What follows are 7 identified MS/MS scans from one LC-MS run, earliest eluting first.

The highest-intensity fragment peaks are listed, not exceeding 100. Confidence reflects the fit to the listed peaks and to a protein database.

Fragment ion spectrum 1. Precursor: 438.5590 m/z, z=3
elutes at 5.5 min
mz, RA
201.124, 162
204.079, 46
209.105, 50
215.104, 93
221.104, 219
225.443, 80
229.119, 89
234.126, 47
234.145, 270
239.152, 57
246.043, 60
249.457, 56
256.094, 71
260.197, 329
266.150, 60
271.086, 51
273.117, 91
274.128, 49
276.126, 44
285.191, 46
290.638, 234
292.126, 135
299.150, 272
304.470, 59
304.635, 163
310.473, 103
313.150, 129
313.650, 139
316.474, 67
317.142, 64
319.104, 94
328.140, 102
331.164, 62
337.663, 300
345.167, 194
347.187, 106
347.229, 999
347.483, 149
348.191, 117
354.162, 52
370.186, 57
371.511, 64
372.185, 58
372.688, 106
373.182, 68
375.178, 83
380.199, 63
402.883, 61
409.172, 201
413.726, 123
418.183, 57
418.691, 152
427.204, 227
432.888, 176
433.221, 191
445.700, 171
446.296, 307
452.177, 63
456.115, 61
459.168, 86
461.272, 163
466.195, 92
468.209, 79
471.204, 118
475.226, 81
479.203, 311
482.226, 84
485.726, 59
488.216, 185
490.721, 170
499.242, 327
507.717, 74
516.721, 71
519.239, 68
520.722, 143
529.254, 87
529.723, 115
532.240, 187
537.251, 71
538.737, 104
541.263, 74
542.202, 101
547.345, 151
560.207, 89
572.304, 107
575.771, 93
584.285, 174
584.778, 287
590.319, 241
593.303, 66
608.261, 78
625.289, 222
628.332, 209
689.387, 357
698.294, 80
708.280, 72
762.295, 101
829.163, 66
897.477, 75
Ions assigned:
y2+ 234.145
y3+ 348.191
y4+ 461.272
y5+ 590.319
y6+ 689.387
y7++ 413.726
y8+ 897.477
y9++ 529.254
b5+ 625.289
b5++ 313.150
b7++ 427.204
b10++ 584.285
y3-NH3+ 331.164
y5-H2O+ 572.304
y10-NH3++ 584.778
b2-H2O+ 239.152
b4-NH3+ 471.204
b5-NH3+ 608.261
b5-NH3++ 304.635
b7-NH3++ 418.691
b8-NH3++ 475.226
b10-NH3++ 575.771
prec-NH3+++ 432.888
prec-NH3+++ 13C 433.221
Putative IDs:
* KQC(+57.02)AHVELNSK: 0.99
Chemical formula: C54H92N18O18S
Calculated monoisotopic mass: 1312.6558 Da
Order taken from the database: K1-Q2

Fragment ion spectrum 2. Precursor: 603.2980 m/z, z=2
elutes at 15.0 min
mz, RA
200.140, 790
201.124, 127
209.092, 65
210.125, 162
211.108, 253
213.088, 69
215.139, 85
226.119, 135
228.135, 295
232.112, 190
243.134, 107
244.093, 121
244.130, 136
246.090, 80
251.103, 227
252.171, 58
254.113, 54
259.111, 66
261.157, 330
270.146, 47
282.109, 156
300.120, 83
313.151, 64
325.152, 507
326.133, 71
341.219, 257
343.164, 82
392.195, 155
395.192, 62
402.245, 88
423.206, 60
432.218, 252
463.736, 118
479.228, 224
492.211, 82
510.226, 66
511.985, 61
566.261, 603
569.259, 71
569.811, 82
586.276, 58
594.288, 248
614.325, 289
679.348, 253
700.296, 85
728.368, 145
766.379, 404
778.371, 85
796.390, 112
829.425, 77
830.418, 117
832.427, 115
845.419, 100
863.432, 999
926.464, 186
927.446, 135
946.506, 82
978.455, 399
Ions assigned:
y2+ 261.157
y3+ 392.195
y4+ 479.228
y5+ 566.261
y6+ 679.348
y7+ 766.379
y8+ 863.432
y8++ 432.218
y9+ 978.455
b2+ 228.135
b3+ 343.164
y2-NH3+ 244.130
y8-H2O+ 845.419
b2-H2O+ 210.125
b2-NH3+ 211.108
b3-H2O+ 325.152
b3-NH3+ 326.133
b5-NH3+ 510.226
b8-H2O+ 796.390
a2+ 200.140
prec-H2O++ 594.288
internal-SI 201.124
internal-DP 213.088
internal-MN 246.090
internal-DPS-H2O 282.109
internal-DPS 300.120
Putative IDs:
* QVDPSISSMNK: 0.99
Chemical formula: C49H84N14O19S
Calculated monoisotopic mass: 1204.5758 Da
From protein: Gelsolin-like (LOC116413049, A0ABM3M9H5)
Location: 195-205
Organism: Galleria mellonella
Order taken from the database: Q1-V2, N10-K11

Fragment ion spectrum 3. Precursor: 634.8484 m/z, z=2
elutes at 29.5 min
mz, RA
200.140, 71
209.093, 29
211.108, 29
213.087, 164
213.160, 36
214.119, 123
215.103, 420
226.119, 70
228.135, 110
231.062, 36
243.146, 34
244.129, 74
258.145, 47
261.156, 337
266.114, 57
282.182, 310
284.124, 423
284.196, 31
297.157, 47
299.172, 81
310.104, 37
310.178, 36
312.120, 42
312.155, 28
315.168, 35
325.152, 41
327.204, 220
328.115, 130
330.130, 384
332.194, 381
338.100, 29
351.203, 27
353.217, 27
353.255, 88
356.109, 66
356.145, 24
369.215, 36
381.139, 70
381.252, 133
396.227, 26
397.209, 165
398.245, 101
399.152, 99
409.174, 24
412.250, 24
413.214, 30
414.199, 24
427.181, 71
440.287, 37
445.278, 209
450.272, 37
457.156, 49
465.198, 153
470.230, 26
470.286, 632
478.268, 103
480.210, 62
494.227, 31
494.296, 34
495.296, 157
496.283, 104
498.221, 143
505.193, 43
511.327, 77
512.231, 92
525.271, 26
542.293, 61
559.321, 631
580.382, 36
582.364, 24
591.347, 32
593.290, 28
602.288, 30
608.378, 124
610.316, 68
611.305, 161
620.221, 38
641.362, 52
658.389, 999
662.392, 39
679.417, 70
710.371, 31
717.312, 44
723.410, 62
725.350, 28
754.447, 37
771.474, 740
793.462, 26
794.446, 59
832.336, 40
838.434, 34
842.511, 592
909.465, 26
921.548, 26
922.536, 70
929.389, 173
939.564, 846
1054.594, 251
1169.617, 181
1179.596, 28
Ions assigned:
y2+ 261.156
y3+ 332.194
y4+ 445.278
y5+ 559.321
y6+ 658.389
y7+ 771.474
y8+ 842.511
y9+ 939.564
y9++ 470.286
y10+ 1054.594
y11+ 1169.617
b2+ 215.103
b3+ 330.130
b4+ 427.181
b5+ 498.221
b6+ 611.305
b7+ 710.371
y2-H2O+ 243.146
y2-NH3+ 244.129
y3-NH3+ 315.168
y5-NH3+ 542.293
y6-NH3+ 641.362
y7-NH3+ 754.447
y9-NH3+ 922.536
b3-H2O+ 312.120
b4-H2O+ 409.174
b5-H2O+ 480.210
b6-H2O+ 593.290
internal-NI-CO 200.140
internal-DP 213.087
internal-LV 213.160
internal-VN 214.119
internal-NI 228.135
internal-DD 231.062
internal-PAL 282.182
internal-DPA 284.124
internal-ALV 284.196
internal-NIA 299.172
internal-LVN 327.204
internal-DDP 328.115
internal-PALV 381.252
internal-DPAL 397.209
internal-DDPA 399.152
internal-NIAN 413.214
internal-LVNI 440.287
internal-PALVN 495.296
internal-PALVNI 608.378
Putative IDs:
* VDDPALVNIANK: 0.99
Chemical formula: C55H93N15O19
Calculated monoisotopic mass: 1267.6772 Da
From protein: Aldo-keto reductase AKR2E4-like (LOC113514035, A0ABM3N0R4)
Location: 250-261
Organism: Galleria mellonella
Order taken from the database: N11-K12

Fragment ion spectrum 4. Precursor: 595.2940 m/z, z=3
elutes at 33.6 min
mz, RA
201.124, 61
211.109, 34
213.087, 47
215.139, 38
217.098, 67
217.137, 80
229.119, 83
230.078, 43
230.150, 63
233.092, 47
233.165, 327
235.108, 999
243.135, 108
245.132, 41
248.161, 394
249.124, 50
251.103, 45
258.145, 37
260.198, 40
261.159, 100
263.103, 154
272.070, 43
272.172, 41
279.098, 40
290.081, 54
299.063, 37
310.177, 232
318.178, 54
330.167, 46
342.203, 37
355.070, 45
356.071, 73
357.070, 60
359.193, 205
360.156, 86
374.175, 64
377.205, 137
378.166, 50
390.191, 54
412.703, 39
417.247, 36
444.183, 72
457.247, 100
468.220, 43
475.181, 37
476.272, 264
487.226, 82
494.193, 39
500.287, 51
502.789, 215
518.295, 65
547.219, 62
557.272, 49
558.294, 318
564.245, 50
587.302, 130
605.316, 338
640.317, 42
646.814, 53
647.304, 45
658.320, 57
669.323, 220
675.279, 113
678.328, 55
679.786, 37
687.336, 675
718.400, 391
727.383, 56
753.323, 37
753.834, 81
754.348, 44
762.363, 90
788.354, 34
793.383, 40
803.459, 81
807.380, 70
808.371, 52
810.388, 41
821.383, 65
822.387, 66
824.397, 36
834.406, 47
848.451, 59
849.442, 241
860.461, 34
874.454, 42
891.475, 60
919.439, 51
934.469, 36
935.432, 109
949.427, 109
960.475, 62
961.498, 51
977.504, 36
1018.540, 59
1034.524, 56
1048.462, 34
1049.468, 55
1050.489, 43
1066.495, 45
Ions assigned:
y2+ 248.161
y3+ 377.205
y4+ 476.272
y5+ 605.316
y6+ 718.400
y7+ 849.442
y8+ 977.504
y12++ 762.363
b2+ 261.159
b4+ 518.295
b5+ 678.328
b6+ 807.380
b7+ 935.432
b7++ 468.220
y2-H2O+ 230.150
y3-H2O+ 359.193
y5-H2O+ 587.302
y8-NH3+ 960.475
b4-H2O+ 500.287
b8-H2O+ 1048.462
b13-H2O++ 810.388
a2+ 233.165
internal-VET 330.167
internal-LEV 342.203
internal-MLE 374.175
internal-KEC(+57.02)E 547.219
Putative IDs:
* FLKEC(+57.02)EQMLEVETK: 0.99
Chemical formula: C77H126N18O26S2
Calculated monoisotopic mass: 1782.8532 Da
From protein: Transferrin (LOC113509694, Q6UQ29)
Location: 30-43
Organism: Galleria mellonella
Order taken from the database: F1-L2, K3-E4, T13-K14

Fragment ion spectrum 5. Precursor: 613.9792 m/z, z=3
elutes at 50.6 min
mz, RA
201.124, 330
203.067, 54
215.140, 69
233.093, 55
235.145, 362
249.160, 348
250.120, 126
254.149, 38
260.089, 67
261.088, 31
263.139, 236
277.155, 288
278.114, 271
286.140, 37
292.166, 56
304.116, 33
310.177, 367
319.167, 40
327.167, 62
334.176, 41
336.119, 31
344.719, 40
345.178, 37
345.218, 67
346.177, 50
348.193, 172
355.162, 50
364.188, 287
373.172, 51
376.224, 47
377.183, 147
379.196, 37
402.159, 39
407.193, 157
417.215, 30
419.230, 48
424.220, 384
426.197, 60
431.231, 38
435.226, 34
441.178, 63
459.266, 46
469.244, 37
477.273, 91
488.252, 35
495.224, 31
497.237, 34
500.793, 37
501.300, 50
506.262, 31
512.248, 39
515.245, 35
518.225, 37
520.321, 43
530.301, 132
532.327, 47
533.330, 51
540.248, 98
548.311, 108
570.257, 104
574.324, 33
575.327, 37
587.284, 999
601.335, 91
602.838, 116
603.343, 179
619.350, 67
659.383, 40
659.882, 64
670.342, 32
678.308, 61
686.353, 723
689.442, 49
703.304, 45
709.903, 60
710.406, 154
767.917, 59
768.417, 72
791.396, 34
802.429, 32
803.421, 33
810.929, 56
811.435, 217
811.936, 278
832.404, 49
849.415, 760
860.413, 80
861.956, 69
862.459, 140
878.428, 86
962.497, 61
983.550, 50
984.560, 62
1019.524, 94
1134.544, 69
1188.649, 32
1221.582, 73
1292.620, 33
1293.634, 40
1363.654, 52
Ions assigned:
y2+ 310.177
y3+ 424.220
y4+ 587.284
y5+ 686.353
y6+ 849.415
y7+ 962.497
y8+ 1019.524
y9+ 1134.544
y10+ 1221.582
y11+ 1292.620
y12+ 1363.654
b2+ 201.124
b3+ 364.188
b4+ 477.273
b5+ 548.311
b6+ 619.350
b9+ 878.428
y2-H2O+ 292.166
y3-NH3+ 407.193
y4-NH3+ 570.257
b3-H2O+ 346.177
b4-H2O+ 459.266
b5-H2O+ 530.301
b6-H2O+ 601.335
b9-H2O+ 860.413
internal-SD 203.067
internal-VY-CO 235.145
internal-YL-CO 249.160
internal-YN-CO 250.120
internal-SDG 260.089
internal-VY 263.139
internal-YL 277.155
internal-YN 278.114
internal-DGL 286.140
internal-GLY 334.176
internal-YLA 348.193
internal-SDGL 373.172
internal-VYL 376.224
internal-VYN 377.183
internal-YLAA 419.230
internal-YNY 441.178
internal-YVYN 540.248
y11+ 13C 1293.634
Putative IDs:
* TVYLAASDGLYVYNYK: 0.99
Chemical formula: C87H126N18O26
Calculated monoisotopic mass: 1838.9091 Da
Order taken from the database: T1-V2, Y15-K16

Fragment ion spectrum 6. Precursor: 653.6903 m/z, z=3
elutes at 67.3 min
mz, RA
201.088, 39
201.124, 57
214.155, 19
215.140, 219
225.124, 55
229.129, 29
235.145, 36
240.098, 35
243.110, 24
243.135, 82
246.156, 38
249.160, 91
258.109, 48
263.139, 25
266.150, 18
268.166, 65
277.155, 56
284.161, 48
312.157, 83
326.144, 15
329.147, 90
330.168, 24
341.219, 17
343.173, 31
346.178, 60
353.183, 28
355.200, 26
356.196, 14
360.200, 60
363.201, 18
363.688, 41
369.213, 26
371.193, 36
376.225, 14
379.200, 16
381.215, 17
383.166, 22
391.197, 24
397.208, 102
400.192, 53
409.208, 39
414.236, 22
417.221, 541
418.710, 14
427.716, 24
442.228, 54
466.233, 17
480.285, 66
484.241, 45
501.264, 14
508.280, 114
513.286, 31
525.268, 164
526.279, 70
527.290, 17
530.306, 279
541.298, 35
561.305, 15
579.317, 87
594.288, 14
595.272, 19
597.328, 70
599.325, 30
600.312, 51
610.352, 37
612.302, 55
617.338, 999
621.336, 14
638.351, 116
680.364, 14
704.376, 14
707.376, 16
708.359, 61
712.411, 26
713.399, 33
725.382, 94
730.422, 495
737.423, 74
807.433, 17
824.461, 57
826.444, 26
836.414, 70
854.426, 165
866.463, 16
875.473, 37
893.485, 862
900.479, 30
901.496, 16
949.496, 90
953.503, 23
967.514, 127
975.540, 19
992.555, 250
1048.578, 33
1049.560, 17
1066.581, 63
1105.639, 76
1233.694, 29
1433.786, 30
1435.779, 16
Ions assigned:
y2+ 246.156
y3+ 360.200
y4+ 417.221
y5+ 530.306
y6+ 617.338
y7+ 730.422
y8+ 893.485
y9+ 992.555
y10+ 1105.639
y11+ 1233.694
y13+ 1433.786
b2+ 243.135
b3+ 330.168
b6+ 597.328
b8+ 854.426
b9+ 967.514
b10+ 1066.581
y2-NH3+ 229.129
y3-NH3+ 343.173
y4-NH3+ 400.192
y6-H2O+ 599.325
y6-NH3+ 600.312
y7-H2O+ 712.411
y7-NH3+ 713.399
y8-H2O+ 875.473
b2-H2O+ 225.124
b3-H2O+ 312.157
b4-H2O+ 409.208
b5-H2O+ 508.280
b6-H2O+ 579.317
b7-H2O+ 708.359
b8-H2O+ 836.414
b9-H2O+ 949.496
b10-H2O+ 1048.578
b10-NH3+ 1049.560
a2+ 215.140
internal-AE 201.088
internal-LS 201.124
internal-VY-CO 235.145
internal-EQ-H2O 240.098
internal-GNA 243.110
internal-YL-CO 249.160
internal-EQ 258.109
internal-VY 263.139
internal-SPV-H2O 266.150
internal-PVA 268.166
internal-YL 277.155
internal-SPV 284.161
internal-AEQ 329.147
internal-QLV 341.219
internal-EQL-H2O 353.183
internal-SPVA 355.200
internal-LGNA 356.196
internal-EQL 371.193
internal-LVY 376.225
internal-PVAE 397.208
internal-AEQL 442.228
internal-PVAEQ 525.268
internal-PVAEQL 638.351
Putative IDs:
* ELSPVAEQLVYLSLGNAR: 0.99
Chemical formula: C87H143N23O28
Calculated monoisotopic mass: 1958.0473 Da
From protein: Apolipophorin isoform X1 (LOC113521068, A0A6J1X726)
Location: 375-392
Organism: Galleria mellonella
Order taken from the database: E1-L2, P4-V5, A17-R18

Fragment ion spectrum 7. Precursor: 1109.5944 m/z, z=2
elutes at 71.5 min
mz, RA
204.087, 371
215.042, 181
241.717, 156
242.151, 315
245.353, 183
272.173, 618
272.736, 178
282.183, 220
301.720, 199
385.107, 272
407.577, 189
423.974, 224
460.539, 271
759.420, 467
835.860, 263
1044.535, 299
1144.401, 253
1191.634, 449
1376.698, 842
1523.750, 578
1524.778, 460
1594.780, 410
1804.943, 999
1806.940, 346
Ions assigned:
y2+ 272.173
y6+ 759.420
y9+ 1044.535
y10+ 1191.634
y12+ 1376.698
y13+ 1523.750
y14+ 1594.780
y16+ 1804.943
b3+ 242.151
internal-PLA 282.183
Putative IDs:
* AIGATPLAFGQFAVDC(+57.02)TLIPR: 0.90
Chemical formula: C101H160N26O28S
Calculated monoisotopic mass: 2217.1616 Da
From protein: Cathepsin D (LOC113509730, A0A6J1WFY8)
Location: 288-308
Organism: Galleria mellonella
Order taken from the database: A1-G3, A4-T5, P6-L7, G10-Q11, A13-D15, C16-I19, P20-R21

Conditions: Organism of origin: Galleria mellonella. The study asks whether wax worm (Galleria mellonella larva) saliva and its enzymes oxidize and depolymerize polyethylene. Saliva proteins were profiled by shotgun proteomics, and fractions from size exclusion and ion exchange chromatography were analysed to narrow down candidate oxidases. Saliva diluted in Tris-Cl/NaCl/DTT/glycerol buffer; tryptic peptides separated on Easy-nLC 1000 with PepMap C18 (15 cm), 60 min gradient; Q Exactive HF, data-dependent top-15 HCD, positive mode; Sequest/Proteome Discoverer search. Recorded for this sample: material: saliva; time: larva; medium: beeswax. Digest: trypsin. Mass spectrometer: Q Exactive HF.